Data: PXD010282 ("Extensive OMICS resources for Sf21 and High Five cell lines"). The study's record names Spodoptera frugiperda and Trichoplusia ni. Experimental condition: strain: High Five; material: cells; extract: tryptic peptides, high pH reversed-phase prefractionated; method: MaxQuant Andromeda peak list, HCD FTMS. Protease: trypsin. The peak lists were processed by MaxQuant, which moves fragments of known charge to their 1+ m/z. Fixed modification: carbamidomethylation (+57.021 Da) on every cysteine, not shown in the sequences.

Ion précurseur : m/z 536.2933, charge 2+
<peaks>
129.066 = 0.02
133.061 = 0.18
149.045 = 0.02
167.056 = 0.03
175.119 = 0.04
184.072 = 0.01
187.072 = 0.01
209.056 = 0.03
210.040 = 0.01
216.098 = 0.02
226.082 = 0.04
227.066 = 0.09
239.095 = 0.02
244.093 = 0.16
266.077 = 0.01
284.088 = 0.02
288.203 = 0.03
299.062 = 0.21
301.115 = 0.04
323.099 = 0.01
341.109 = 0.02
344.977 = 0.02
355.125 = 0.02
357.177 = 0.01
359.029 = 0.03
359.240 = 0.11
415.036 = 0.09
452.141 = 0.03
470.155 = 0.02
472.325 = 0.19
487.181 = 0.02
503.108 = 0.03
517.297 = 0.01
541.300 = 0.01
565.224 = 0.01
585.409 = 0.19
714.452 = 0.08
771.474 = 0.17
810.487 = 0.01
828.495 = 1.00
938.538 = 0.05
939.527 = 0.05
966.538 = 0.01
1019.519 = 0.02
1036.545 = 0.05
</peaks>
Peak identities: 175.12 is y1; 187.07 is internal-GE; 216.10 is a2; 226.08 is b2-H2O; 227.07 is b2-NH3; 244.09 is b2; 284.09 is b3-NH3; 288.20 is y2; 301.12 is b3; 341.11 is b4-NH3; 357.18 is internal-GGEI; 359.24 is y3; 470.16 is b5-NH3; 472.33 is y4; 487.18 is b5; 585.41 is y5; 714.45 is y6; 771.47 is y7; 810.49 is y8-H2O; 828.50 is y8; 938.54 is y9-H2O; 939.53 is y9-NH3
Best hit: DQGGEILALR
Estimated confidence: 0.99
Mods: none
Precursor error: +0.0 ppm
Explained intensity: 73%
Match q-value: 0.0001
Protein match: histidine--tRNA ligase (LOC113508450, A0A7E5X2A1)
Protein positions: 211-220
Species: Trichoplusia ni
Order not shown by the fragments: D1-Q2